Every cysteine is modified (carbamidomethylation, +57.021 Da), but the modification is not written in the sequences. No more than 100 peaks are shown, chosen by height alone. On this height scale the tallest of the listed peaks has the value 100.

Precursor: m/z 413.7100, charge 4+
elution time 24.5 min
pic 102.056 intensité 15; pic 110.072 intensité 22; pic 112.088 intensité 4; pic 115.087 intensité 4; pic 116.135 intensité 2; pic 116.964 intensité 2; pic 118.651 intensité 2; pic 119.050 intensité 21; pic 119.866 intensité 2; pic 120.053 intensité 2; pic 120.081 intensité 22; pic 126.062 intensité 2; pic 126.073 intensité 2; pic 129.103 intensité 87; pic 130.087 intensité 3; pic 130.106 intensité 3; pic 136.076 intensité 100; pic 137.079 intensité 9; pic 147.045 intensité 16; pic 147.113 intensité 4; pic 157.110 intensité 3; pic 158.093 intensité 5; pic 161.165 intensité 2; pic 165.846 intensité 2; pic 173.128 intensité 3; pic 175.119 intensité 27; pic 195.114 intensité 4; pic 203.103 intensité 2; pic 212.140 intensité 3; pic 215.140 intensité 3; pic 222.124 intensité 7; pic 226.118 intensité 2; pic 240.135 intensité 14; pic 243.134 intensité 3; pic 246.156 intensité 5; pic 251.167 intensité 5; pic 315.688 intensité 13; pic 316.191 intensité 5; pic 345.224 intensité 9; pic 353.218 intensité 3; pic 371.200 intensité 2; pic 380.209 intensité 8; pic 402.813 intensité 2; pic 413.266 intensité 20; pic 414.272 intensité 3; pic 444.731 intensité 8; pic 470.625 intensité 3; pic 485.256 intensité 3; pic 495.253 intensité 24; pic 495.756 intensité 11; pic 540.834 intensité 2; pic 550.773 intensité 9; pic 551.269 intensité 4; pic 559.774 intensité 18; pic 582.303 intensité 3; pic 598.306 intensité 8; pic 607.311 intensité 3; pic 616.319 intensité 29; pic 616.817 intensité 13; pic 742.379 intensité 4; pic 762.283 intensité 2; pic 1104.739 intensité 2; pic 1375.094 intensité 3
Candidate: YEKLETEEERVAR (confidence 90%)
Modifications: none; Mass error: -6.3 ppm; Cleavages seen: 10 of 12; Source protein: Beta-adrenergic receptor kinase 1 (GRK2, P25098); Order taken from the database: Y1-K3
Annotated peaks: {"136.076": "Y immonium", "616.319": "y10++", "175.119": "y1", "495.253": "y8++", "559.774": "y9++", "102.056": "E immonium", "616.817": "y10++ iso1", "315.688": "y5++", "495.756": "y8++ iso1", "137.079": "Y immonium iso1", "345.224": "y3", "550.773": "y9-H2O++", "380.209": "y6++", "444.731": "y7++", "158.093": "y1-NH3", "246.156": "y2", "316.191": "y5++ iso1", "251.167": "y4++", "742.379": "y6-NH3", "112.088": "R-NH3 immonium", "243.134": "internal-LE", "607.311": "y10-H2O++", "215.140": "internal-LE-CO", "157.110": "y1-H2O", "371.200": "y6-H2O++"}

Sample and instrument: Organism: Homo sapiens. Sample details: material: peripheral blood mononuclear cells; treatment: inflammatory stimulation; extract: cytoplasmic protein fraction; method: Q Exactive, shotgun LC-MS/MS. Digest: trypsin. The data were collected using HCD fragmentation.